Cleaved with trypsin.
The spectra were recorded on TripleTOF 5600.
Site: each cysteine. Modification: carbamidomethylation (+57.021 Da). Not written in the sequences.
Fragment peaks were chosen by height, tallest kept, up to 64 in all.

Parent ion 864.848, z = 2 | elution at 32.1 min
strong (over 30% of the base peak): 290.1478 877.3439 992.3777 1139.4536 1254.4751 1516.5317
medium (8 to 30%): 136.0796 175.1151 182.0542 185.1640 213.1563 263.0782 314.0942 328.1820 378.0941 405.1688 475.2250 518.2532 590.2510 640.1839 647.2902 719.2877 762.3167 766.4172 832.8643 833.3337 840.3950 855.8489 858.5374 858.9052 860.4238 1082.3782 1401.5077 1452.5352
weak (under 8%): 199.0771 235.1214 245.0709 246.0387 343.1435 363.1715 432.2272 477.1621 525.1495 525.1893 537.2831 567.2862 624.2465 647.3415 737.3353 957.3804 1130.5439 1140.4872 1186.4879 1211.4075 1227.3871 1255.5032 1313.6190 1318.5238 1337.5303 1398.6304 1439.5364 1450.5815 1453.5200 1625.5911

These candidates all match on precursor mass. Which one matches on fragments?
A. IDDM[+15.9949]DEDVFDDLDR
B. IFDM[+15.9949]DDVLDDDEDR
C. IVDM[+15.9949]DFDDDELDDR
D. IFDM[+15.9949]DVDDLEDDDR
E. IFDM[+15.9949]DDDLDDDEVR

It is C, IVDM[+15.9949]DFDDDELDDR. Count of matched b and y ions: 3 for A, 3 for B, 17 for C, 6 for D and 1 for E.

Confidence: 0.99
Peak identities: y1 175.12; y2 290.15; y3 405.17; y4 518.25; y5 647.29; y6 762.32; y7 877.34; y8 992.38; y9 1139.45; y10 1254.48; y11 1401.51; y12 1516.53; b2 213.16; b3 328.18; b4 475.23; b5 590.25; b9 1082.38; b12 1439.54; y12-64 1452.54; b6-18 719.29; a2 185.16; p-18(2+) 855.85; DM[+15.9949]D internal 378.09; VDM[+15.9949]D internal 477.16